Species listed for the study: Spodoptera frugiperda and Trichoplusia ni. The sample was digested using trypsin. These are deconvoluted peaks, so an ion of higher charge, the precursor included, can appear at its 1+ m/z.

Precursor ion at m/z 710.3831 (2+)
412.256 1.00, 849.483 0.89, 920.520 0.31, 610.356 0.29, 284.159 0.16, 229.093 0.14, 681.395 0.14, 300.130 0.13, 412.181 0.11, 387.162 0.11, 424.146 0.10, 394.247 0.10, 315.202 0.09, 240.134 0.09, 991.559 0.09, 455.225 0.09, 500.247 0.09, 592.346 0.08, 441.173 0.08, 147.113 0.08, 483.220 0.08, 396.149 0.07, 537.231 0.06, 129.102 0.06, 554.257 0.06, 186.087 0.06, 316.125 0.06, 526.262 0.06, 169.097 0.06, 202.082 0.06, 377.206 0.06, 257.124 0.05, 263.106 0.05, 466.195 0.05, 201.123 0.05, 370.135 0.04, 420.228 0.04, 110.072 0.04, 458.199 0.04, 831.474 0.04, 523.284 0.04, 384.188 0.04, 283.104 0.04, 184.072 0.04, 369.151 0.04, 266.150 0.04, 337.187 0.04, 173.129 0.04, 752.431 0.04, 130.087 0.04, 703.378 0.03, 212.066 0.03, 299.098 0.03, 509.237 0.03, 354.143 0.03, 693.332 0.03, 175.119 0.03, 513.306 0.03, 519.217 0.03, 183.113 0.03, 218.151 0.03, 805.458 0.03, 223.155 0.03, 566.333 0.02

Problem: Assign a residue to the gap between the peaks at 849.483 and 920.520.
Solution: The separation is 71.037, consistent with alanine (A) at residue mass 71.037.

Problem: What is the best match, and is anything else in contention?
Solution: LSNNAAPAAPTPPAK
Match probability: 0.99

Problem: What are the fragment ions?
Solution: 147.113 is y1 | 218.151 is y2 | 315.202 is y3 | 412.256 is y4 | 513.306 is y5 | 610.356 is y6 | 681.395 is y7 | 752.431 is y8 | 849.483 is y9 | 920.520 is y10 | 991.559 is y11 | 201.123 is b2 | 500.247 is b5 | 129.102 is y1-H2O | 130.087 is y1-NH3 | 394.247 is y4-H2O | 592.346 is y6-H2O | 831.474 is y9-H2O | 183.113 is b2-H2O | 412.181 is b4-NH3 | 483.220 is b5-NH3 | 554.257 is b6-NH3 | 173.129 is a2 | 169.097 is internal AP | 184.072 is internal SN-H2O | 186.087 is internal NA | 202.082 is internal SN | 229.093 is internal NN | 240.134 is internal AAP | 257.124 is internal NAA | 266.150 is internal PPA | 300.130 is internal NNA | 316.125 is internal SNN | 337.187 is internal PAAP | 387.162 is internal SNNA